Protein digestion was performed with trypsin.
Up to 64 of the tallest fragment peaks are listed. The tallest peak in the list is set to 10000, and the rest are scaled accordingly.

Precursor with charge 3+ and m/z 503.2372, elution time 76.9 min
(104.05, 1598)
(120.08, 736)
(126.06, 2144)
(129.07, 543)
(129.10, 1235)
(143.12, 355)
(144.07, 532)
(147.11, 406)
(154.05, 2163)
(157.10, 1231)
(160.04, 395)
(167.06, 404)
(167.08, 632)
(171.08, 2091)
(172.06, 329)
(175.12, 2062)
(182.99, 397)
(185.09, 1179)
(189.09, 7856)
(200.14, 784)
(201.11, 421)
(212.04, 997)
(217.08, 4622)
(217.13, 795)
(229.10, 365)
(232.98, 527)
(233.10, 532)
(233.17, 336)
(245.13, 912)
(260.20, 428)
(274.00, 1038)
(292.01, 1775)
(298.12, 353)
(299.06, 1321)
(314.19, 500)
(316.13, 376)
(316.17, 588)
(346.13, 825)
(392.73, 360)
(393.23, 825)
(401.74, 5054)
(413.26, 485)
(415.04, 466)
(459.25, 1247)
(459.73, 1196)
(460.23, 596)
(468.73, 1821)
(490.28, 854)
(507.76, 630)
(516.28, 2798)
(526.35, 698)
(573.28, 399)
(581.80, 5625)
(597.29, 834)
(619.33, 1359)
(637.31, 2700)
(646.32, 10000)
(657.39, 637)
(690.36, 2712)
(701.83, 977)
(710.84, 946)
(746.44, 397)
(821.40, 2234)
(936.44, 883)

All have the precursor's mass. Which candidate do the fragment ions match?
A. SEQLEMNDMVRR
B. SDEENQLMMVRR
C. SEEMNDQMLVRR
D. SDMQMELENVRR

Candidate C, SEEMNDQMLVRR.

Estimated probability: 0.99
Assignments: 104.05 is imm(M) | 175.12 is y1 | 189.09 is a2 | 217.08 is b2 | 314.19 is y2-NH3 | 346.13 is b3 | 393.23 is y6-NH3++ | 401.74 is y6++ | 413.26 is y3-NH3 | 459.25 is y7++ | 507.76 is y8-NH3++ | 516.28 is y8++ | 526.35 is y4-NH3 | 573.28 is y9-NH3++ | 581.80 is y9++ | 637.31 is y10-H2O++ | 646.32 is y10++ | 657.39 is y5-NH3 | 701.83 is y11-H2O++ | 710.84 is y11++